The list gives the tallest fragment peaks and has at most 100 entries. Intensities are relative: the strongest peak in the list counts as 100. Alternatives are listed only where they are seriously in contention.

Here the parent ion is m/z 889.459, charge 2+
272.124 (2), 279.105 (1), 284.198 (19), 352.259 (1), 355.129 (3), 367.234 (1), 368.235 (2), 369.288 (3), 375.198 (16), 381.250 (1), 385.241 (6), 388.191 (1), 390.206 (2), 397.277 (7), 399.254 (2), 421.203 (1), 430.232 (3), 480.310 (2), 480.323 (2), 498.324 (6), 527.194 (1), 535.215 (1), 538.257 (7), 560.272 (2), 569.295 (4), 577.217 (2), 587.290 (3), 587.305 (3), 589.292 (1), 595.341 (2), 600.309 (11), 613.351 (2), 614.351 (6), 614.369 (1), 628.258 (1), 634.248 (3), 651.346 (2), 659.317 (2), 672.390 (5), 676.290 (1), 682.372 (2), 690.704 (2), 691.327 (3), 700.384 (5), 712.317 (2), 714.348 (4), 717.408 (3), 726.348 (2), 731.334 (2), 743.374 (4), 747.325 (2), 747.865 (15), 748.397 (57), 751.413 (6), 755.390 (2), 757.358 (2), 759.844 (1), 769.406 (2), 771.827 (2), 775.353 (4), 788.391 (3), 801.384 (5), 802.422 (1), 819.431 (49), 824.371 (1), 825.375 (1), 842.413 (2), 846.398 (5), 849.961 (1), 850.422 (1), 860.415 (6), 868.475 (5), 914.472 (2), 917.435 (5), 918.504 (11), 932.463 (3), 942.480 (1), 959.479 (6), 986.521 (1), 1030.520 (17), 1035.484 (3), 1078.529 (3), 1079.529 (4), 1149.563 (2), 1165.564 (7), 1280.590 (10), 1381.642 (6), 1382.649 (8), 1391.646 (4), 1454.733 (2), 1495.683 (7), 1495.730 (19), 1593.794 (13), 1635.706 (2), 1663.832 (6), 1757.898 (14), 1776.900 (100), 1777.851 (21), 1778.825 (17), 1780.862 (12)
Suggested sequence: IAVITDSC(cam)VAPLYAER 99%
Modified residues: carbamidomethylation on C8
Chemical formula: C78H128N20O25S
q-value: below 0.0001
Organism: Akkermansia muciniphila
Observed mass: 1776.903 Da
Residues whose order the peaks leave open: I1-A2, A14-R16
Peaks accounted for:
- b3, 284.20
- y3, 375.20
- internal VAPL, 381.25
- internal AVIT, 385.24
- b4, 397.28
- b5-H2O, 480.32
- b5, 498.32
- y4, 538.26
- b6-H2O, 595.34
- b6, 613.35
- y5, 651.35
- a7, 672.39
- b7-H2O, 682.37
- y12 2+, 691.33
- b7, 700.38
- y13 2+, 747.87
- y6, 748.40
- y14-H2O 2+, 788.39
- y7, 819.43
- b8-H2O, 842.41
- b8, 860.42
- y8, 918.50
- b9, 959.48
- b10, 1030.52
- y9, 1078.53
- y10, 1165.56
- y11, 1280.59
- y12, 1381.64
- y12 13C, 1382.65
- y14, 1593.79
Probable second peptide in the scan: LMAAENLFSSNPADAAR (2+), giving y6 600.31, y7 714.35, b7 743.37, y8 801.38, y10 1035.48, y13 1391.65

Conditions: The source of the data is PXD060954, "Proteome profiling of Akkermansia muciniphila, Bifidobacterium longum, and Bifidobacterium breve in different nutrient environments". Taxon: Akkermansia muciniphila ATCC BAA-835. Sample details: strain: ATCC BAA-835; treatment: monoculture; medium: BHI base medium; material: cell pellet; time: 24 h. Cleavage enzyme: trypsin. Measurements were performed with timsTOF Pro as the instrument.